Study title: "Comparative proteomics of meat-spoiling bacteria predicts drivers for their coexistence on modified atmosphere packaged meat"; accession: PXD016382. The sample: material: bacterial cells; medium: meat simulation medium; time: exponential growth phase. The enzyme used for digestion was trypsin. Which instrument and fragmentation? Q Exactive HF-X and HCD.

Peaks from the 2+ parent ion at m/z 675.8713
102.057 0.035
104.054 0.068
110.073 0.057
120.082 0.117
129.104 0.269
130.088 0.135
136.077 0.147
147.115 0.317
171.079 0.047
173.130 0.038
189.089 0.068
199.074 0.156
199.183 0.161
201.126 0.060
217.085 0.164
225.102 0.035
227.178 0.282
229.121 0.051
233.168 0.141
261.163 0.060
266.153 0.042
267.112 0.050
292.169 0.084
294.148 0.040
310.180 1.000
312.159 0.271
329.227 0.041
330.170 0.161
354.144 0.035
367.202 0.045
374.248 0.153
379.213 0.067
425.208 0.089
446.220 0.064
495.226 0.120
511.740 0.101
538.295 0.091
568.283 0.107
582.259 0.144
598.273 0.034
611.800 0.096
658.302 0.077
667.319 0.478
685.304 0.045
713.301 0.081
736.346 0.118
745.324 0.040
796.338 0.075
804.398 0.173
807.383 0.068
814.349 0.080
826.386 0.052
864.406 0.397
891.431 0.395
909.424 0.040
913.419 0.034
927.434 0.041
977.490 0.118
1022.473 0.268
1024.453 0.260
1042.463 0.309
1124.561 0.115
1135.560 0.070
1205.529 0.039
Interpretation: ILFIGAGANDFGR (firm, 99%)
Elemental formula: C62H95N17O17
Monoisotopic mass: 1349.7092 Da
Precursor error: +14.0 ppm
Matched intensity: 19%
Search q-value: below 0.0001
Precursor neutral mass: 1349.728 Da
Peak annotations: F immonium 120.082; a2 199.183; b2 227.178; b3 374.248; y3 379.213; y7 736.346; y8 807.383; y9 864.406; y10 977.490; y11 1124.561